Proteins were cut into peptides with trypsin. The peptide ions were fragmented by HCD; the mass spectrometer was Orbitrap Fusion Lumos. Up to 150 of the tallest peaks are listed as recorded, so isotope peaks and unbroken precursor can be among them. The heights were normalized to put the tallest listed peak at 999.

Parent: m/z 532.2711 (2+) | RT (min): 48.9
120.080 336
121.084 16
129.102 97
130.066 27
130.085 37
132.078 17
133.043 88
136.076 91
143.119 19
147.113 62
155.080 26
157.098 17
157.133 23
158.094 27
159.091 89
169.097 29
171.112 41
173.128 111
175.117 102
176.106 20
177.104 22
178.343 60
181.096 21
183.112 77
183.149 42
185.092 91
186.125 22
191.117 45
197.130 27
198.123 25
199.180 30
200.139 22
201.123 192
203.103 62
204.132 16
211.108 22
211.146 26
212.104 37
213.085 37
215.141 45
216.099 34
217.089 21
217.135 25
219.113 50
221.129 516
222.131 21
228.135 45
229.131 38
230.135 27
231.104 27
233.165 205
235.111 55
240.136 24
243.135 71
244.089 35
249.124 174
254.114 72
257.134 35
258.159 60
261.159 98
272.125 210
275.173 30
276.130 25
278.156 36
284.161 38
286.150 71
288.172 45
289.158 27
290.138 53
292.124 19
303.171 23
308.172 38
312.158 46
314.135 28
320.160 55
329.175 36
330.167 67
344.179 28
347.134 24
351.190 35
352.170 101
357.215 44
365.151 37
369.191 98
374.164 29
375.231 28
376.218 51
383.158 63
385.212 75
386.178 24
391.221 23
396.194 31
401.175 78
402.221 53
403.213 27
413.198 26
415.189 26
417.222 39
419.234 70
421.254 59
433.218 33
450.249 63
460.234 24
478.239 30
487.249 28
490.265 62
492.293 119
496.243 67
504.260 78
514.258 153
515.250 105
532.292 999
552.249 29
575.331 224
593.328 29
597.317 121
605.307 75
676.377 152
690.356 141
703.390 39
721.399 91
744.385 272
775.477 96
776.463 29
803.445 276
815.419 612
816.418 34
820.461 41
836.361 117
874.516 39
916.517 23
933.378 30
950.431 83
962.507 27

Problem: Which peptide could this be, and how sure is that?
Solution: TFAFFFQR - 0.99

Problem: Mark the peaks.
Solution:
175.117,y1
450.249,y3
597.317,y4
744.385,y5
815.419,y6
249.124,b2
320.160,b3
158.094,y1-NH3
286.150,y2-NH3
433.218,y3-NH3
221.129,a2
120.080,imm F
121.084,imm F iso1
222.131,a2 iso1
816.418,y6 iso1